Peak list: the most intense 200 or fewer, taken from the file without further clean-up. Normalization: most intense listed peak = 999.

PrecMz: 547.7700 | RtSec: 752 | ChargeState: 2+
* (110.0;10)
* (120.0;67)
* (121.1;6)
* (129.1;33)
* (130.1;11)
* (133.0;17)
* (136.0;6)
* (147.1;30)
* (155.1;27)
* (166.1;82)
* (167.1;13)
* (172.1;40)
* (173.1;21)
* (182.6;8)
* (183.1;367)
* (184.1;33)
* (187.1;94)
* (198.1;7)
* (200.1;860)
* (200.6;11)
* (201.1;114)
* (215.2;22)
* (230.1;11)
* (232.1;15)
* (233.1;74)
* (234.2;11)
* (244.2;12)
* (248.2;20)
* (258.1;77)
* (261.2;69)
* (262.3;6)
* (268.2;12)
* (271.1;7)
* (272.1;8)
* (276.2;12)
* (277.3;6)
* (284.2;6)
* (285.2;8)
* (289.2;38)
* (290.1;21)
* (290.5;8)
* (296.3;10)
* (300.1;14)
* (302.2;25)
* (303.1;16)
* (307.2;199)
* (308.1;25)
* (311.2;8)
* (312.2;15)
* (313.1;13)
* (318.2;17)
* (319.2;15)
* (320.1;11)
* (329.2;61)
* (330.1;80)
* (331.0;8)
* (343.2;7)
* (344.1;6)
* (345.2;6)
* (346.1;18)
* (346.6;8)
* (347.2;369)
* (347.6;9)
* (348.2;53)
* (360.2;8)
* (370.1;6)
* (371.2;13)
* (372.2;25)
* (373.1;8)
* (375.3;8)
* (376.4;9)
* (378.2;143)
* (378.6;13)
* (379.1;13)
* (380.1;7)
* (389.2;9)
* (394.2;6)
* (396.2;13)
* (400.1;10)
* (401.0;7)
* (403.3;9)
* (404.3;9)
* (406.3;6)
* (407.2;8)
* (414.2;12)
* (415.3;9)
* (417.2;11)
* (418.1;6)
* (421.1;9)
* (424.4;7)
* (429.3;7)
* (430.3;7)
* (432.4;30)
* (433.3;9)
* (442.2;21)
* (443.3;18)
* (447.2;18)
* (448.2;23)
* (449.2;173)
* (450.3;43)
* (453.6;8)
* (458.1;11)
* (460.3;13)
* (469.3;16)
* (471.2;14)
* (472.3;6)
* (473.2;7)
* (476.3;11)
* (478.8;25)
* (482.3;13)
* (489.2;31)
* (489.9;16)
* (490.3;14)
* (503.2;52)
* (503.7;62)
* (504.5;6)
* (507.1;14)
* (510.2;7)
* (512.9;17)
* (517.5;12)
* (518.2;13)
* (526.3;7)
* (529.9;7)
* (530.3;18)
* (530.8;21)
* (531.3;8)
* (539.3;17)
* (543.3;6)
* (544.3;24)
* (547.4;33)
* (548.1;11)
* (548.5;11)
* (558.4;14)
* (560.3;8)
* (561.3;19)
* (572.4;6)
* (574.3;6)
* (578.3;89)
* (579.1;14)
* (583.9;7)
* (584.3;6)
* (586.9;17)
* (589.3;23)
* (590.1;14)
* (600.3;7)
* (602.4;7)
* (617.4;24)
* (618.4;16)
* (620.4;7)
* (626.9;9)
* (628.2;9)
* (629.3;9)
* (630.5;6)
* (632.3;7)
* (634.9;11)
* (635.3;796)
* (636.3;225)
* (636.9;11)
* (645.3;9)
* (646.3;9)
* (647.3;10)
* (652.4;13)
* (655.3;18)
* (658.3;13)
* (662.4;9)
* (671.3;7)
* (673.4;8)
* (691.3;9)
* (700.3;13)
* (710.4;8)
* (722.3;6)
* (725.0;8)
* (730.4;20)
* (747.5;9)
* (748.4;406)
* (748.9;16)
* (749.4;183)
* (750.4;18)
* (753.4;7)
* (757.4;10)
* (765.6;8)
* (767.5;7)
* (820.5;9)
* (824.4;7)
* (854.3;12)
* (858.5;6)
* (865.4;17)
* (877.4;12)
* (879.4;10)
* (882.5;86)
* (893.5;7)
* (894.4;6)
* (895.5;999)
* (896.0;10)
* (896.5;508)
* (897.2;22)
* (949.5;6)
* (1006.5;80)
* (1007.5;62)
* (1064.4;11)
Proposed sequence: AQFLGEAAC[+57.0215]K (confidence 99%)
Modifications: carbamidomethylation on C9 | Molecular formula: C47H75N13O15S | Precursor mass error: +2.6 ppm | Matched intensity: 61% | Species: Nitrosopumilus maritimus
Peak identities: 120.0 [Imm-F], 129.1 [y1-H2O], 147.1 [y1], 172.1 [a2], 183.1 [b2-NH3], 200.1 [b2], 289.2 [y2-H2O], 307.2 [y2], 329.2 [b3-H2O], 330.1 [b3-NH3], 347.2 [b3], 378.2 [y3], 442.2 [b4-H2O], 448.2 [y8 2+], 449.2 [y4], 450.3 [y4 M+1], 489.2 [a5], 578.3 [y5], 579.1 [y5 M+1], 617.4 [y6-H2O], 635.3 [y6], 636.3 [y6 M+1], 748.4 [y7], 895.5 [y8], 1006.5 [y9-NH3], 1007.5 [y9-NH3 M+1]

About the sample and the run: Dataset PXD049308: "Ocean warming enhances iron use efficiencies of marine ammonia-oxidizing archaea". The biological source of the sample is Nitrosopumilus maritimus SCM1. The study asks how growth temperature and iron availability interact to shape iron requirements and iron use efficiency in the marine ammonia-oxidizing archaeon Nitrosopumilus maritimus SCM1. Cultures were grown at 23, 27 and 32 °C under low-iron (250 nM) and high-iron (1.25 µM) conditions, and whole-cell proteomes were compared. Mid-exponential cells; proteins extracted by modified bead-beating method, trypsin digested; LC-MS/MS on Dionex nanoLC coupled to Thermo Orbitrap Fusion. Digestion: trypsin. The data come from Orbitrap Fusion. Low-resolution MS/MS; allow 0.5 m/z on fragment masses.